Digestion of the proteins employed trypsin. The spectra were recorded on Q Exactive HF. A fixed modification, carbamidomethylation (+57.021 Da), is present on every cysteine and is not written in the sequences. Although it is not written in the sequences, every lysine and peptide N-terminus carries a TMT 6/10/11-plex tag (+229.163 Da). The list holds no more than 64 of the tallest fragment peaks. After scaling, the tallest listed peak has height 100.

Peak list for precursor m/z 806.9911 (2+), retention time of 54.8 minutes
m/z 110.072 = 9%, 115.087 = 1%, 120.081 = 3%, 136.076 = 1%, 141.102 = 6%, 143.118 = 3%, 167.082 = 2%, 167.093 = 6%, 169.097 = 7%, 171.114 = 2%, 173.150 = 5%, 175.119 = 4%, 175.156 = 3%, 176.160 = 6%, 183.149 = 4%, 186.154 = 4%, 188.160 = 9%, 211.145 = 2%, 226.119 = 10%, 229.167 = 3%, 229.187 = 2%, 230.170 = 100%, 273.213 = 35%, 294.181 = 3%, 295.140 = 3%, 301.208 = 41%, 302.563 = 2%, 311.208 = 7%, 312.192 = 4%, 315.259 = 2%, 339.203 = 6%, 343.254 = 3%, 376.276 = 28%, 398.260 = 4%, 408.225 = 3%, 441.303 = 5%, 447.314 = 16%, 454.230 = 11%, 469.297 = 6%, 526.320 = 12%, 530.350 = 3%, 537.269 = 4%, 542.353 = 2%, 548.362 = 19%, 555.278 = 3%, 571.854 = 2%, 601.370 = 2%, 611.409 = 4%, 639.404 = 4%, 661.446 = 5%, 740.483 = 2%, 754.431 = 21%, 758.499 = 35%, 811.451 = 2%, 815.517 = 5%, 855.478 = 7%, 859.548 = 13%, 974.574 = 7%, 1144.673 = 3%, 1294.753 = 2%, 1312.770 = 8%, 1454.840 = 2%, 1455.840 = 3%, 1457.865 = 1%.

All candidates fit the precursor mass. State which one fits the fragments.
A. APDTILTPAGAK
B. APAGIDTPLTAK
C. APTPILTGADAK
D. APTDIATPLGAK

B fits best. Matched b and y ions by option: 5 for A, 16 for B, 5 for C and 6 for D.

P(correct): 0.99
Ions assigned:
141.102: internal PA-CO
143.118: internal GI-CO
169.097: internal PA
171.114: internal GI
183.149: internal PL-CO
211.145: internal PL
226.119: internal PAG
230.170: whole tag
273.213: a1
294.181: internal TPL-H2O
301.208: b1
312.192: internal TPL
339.203: internal PAGI
376.276: y1
398.260: b2
441.303: a3
447.314: y2
454.230: internal PAGID
469.297: b3
526.320: b4
530.350: y3-H2O
548.362: y3
555.278: internal PAGIDT
611.409: a5
639.404: b5
661.446: y4
740.483: y5-H2O
754.431: b6
758.499: y5
855.478: b7
859.548: y6
974.574: y7
1144.673: y9
1294.753: y11-H2O
1312.770: y11